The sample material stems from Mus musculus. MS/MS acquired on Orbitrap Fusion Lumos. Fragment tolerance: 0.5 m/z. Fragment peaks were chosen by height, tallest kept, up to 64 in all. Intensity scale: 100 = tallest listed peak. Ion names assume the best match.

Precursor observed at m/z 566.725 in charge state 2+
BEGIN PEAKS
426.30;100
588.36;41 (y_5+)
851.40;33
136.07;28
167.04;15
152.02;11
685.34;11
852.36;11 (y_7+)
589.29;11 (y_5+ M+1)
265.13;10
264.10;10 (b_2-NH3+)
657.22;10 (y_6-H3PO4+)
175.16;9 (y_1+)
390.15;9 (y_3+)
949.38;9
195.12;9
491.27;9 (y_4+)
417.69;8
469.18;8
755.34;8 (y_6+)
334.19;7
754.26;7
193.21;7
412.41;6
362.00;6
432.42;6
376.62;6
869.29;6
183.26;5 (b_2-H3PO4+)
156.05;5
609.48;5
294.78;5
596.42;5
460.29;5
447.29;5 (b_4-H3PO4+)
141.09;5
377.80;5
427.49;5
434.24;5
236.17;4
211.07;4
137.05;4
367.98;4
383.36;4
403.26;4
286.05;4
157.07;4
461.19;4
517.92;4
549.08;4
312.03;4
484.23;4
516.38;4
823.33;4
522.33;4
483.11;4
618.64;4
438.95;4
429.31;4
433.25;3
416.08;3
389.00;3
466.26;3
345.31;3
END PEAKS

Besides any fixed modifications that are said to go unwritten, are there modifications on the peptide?
Yes. To be listed: phosphorylation on S2 and phosphorylation on S4.

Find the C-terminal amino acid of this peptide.
R (arginine).

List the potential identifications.
LS[+79.9663]PS[+79.9663]PTSQR
Confidence: 0.99
Other candidates: none